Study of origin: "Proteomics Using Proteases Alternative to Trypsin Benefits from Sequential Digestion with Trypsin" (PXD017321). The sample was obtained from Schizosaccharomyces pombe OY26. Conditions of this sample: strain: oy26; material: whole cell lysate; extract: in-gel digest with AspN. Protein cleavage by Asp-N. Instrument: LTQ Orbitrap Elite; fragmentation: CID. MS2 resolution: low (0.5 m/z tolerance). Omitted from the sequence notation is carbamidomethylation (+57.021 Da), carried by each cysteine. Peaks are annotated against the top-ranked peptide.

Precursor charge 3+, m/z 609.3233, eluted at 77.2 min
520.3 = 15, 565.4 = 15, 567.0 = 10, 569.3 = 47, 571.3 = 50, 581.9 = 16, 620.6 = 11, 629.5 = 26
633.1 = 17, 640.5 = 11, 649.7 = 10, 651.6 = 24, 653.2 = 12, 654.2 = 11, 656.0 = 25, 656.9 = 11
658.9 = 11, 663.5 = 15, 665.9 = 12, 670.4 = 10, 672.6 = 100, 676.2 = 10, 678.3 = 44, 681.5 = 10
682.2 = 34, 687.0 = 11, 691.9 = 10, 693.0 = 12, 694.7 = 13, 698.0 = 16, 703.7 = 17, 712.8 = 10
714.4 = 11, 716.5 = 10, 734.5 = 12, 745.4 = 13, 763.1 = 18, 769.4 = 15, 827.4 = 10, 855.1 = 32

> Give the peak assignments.
* 569.3 = y(5)
* 640.5 = y(6)
* 769.4 = y(7)
* 663.5 = y(12)(2+)
* 571.3 = y(16)(3+)
* 714.4 = b(7)
* 629.5 = b(12)(2+)
* 678.3 = b(13)(2+)
* 855.1 = b(16)(2+)
* 827.4 = b(8) or y(15)(2+)

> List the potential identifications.
DGLKSVNLTEEAPKPEV - near certain

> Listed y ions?
y5, y6, y7, y12 and y16.

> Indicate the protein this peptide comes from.
Uncharacterized calcium-binding protein C800.10c (SPBC800.10c, Q9HGL2), residues 699 to 715.

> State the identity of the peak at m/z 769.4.
m/z 769.4, ion y(7), the last 7 residues (EAPKPEV), charge 1+.